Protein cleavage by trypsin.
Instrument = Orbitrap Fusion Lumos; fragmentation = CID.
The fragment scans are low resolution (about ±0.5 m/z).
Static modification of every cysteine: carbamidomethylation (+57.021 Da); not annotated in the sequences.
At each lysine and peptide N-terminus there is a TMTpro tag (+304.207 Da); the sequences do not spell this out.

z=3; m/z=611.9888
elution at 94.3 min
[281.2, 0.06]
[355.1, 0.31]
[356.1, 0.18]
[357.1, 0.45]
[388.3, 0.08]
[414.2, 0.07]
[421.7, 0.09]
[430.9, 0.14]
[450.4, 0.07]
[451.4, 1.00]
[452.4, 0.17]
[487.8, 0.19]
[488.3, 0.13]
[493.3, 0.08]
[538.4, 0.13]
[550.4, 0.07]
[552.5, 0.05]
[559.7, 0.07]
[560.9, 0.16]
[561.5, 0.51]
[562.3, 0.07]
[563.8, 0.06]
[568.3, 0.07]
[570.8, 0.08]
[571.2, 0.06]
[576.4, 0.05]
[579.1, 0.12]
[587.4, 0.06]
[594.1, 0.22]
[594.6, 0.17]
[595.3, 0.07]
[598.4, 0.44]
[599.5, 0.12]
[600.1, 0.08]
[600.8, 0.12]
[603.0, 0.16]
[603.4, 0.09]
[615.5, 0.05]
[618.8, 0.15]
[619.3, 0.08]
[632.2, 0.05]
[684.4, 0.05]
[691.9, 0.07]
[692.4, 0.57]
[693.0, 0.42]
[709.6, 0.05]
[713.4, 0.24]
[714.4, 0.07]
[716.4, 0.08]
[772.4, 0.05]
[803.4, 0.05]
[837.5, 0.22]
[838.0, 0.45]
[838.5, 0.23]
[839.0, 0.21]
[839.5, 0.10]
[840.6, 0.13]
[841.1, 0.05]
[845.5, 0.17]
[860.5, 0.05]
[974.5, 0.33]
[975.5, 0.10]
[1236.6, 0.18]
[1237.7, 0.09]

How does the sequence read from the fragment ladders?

With a charge of 3+, the precursor at m/z 611.9888 amounts to 1832.945 Da as a neutral molecule.

y-ion ladder, read starting at the C-terminus, from H2O plus a proton (19.018):
y1 451.4: +432.4 = K(+304.21)
y2 598.4: +147.0 = F
y3 713.4: +115.0 = D
y4 860.5: +147.1 = F
What is left from the last y ion to MH+: 973.5 = an unassigned stretch

Reading the b ions from the N-terminus, with a proton (1.007) as the start:
b2 615.5: +614.5 = perhaps F + Y, or M(+15.99) + Y, after taking off the terminal +304.21 (order unknown)
b3 716.4: +100.9 = T
b4 845.5: +129.1 = E
b5 974.5: +129.0 = E
b7 1236.6: +262.1 = perhaps D + F, or D + M(+15.99), or M + M, or V + Y (order unknown)
(MH+ - H2O) less the final b ion: 579.3 = perhaps F + K(+304.21), or K(+304.21) + M(+15.99) (order unknown)

These steps get as far as (614.5 Da)TEEFDFK, leaving the gaps open.

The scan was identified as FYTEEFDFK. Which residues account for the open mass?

The gap of 614.5 is (tmtpro)-FY, calculated 614.339.
Peptide mass: 1832.948 Da (calculated).

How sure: high, 99%
Fragment matches:
* 451.4 = y1 +K
* 598.4 = y2 +F
* 713.4 = y3 +D
* 357.1 = y3++
* 860.5 = y4 +F
* 430.9 = y4++
* 559.7 = y6++ +EE
* 691.9 = y8++ +YT
* 615.5 = b2 +FY
* 716.4 = b3 +T
* 845.5 = b4 +E
* 974.5 = b5 +E
* 487.8 = b5++
* 561.5 = b6++ +F
* 1236.6 = b7 +D
* 618.8 = b7++
* 421.7 = y4-H2O++
* 414.2 = b4-H2O++
* 552.5 = b6-H2O++
* 587.4 = a2
* 599.5 = y2 iso1
* 714.4 = y3 iso1
* 975.5 = b5 iso1
* 1237.7 = b7 iso1